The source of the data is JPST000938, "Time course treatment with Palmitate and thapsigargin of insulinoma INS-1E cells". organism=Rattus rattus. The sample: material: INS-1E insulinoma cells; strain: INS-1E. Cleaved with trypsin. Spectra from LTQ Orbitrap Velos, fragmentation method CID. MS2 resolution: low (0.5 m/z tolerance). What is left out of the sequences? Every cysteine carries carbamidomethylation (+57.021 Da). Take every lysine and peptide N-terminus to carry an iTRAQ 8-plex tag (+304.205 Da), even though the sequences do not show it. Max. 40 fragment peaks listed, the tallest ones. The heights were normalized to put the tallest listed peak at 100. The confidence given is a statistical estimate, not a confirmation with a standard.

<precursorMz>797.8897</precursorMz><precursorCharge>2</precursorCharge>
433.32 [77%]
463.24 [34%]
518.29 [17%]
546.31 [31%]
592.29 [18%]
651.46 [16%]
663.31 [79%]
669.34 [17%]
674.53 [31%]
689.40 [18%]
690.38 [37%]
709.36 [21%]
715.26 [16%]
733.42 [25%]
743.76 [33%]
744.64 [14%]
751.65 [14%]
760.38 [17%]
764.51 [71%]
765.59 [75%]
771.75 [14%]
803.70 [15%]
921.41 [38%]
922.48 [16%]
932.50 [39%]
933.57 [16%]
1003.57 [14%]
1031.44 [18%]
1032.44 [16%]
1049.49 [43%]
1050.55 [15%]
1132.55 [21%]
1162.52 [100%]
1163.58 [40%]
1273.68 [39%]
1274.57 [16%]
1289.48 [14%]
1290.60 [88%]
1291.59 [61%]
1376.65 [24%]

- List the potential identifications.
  {"QLQEEAEQCR": "99%"}

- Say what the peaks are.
  1162.52 y9; 663.31 y5; 433.32 b1; 1049.49 y8; 1163.58 y9 M+1; 932.50 b5; 921.41 y7; 463.24 y3; 674.53 b3; 546.31 b2; 1132.55 b7; 1031.44 y8-H2O; 592.29 y4; 518.29 a2; 933.57 b5 M+1; 922.48 y7 M+1; 1050.55 y8 M+1; 1003.57 b6

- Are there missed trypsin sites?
  None were missed.

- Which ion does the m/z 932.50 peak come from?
  m/z: 932.50 | Ion: b5 | Description: the first 5 residues (QLQEE), charge 1+